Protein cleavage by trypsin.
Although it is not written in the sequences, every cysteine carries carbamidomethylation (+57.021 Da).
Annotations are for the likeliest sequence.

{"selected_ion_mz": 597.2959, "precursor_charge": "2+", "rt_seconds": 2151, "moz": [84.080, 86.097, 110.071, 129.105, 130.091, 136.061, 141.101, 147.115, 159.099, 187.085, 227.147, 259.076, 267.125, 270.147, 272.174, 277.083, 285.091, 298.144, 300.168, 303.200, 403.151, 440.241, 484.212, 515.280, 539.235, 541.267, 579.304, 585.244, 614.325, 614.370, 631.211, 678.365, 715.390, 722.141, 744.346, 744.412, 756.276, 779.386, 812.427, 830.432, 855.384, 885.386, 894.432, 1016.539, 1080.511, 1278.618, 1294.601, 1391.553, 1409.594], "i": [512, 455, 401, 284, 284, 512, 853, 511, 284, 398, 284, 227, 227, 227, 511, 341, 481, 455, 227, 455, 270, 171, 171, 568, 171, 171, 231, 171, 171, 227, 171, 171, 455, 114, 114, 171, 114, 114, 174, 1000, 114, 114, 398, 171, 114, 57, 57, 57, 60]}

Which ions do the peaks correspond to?
830.432 y8-CH4SO | 515.280 y5-CH4SO | 84.080 imm K-NH3 | 147.115 y1 | 272.174 a2 | 86.097 imm L/I | 303.200 y3 | 894.432 y8 | 129.105 y1-H2O | 130.091 y1-NH3 | 579.304 y5 | 300.168 b2 | 678.365 y6 | 744.346 b6-H2O | 779.386 y7 | 1080.511 y9

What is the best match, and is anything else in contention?
LWDTVM[+15.9949]EGVK
Reliability: 99%

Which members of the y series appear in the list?
y1, y3, y5, y6, y7, y8 and y9.

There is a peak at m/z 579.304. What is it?
At m/z 579.304: y5, corresponding to the last 5 residues (MEGVK), charge 1+.